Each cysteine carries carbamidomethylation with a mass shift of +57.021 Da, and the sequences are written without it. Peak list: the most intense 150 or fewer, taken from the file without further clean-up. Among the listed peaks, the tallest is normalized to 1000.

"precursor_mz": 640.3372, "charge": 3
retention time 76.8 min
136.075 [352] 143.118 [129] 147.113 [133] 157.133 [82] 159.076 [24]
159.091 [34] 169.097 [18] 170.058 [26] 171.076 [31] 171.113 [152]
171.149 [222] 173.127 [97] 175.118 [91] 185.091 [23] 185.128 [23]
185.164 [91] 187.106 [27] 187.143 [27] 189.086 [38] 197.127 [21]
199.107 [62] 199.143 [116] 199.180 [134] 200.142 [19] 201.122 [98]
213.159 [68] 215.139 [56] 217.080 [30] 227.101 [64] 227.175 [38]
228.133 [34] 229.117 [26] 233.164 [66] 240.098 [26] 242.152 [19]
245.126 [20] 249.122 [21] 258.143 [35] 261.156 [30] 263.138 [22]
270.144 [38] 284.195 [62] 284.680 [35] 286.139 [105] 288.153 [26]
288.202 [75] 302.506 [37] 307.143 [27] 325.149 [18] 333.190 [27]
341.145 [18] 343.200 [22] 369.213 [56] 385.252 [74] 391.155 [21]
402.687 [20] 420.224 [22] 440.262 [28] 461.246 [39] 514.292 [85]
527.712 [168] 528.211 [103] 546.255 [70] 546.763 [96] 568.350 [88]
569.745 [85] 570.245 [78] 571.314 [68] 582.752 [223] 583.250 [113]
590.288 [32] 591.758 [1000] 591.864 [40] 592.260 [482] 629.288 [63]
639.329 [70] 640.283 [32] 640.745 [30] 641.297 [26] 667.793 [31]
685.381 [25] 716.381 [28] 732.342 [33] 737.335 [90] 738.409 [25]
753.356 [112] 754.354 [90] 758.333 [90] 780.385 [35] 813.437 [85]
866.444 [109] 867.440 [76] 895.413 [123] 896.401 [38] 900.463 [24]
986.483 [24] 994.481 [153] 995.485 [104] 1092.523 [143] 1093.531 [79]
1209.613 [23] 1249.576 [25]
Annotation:
y(1)+: 147.113
y(2)+: 333.190
y(3)+: 461.246
y(4)+: 590.288
y(5)+: 753.356
y(6)+: 866.444
y(8)+: 1092.523
y(8)++: 546.763
b(2)+: 199.143
b(4)-H2O+: 369.213
a(2)+: 171.149
internal VST-H2O: 270.144
internal VST: 288.153
internal NPE: 341.145
Imm-Y: 136.075
Imm-W: 159.091
y(5)+ isotope: 754.354
y(8)+ isotope: 1093.531
Ranking:
1. VVSTVLNNPELYEQWK (confidence 99%)
Chemical formula: C88H135N21O27
Precursor error: +3.2 ppm
Matched intensity: 22%
Backbone bonds with an ion: 8 of 15
Protein match: Aspartate aminotransferase (100120655, A0A7M7HB28)
Measured neutral mass: 1917.990 Da

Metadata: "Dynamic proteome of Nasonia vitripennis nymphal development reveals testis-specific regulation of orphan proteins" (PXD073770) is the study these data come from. Sample from Nasonia vitripennis. Peptides were generated by digestion with trypsin. The mass spectrometer was Q Exactive HF.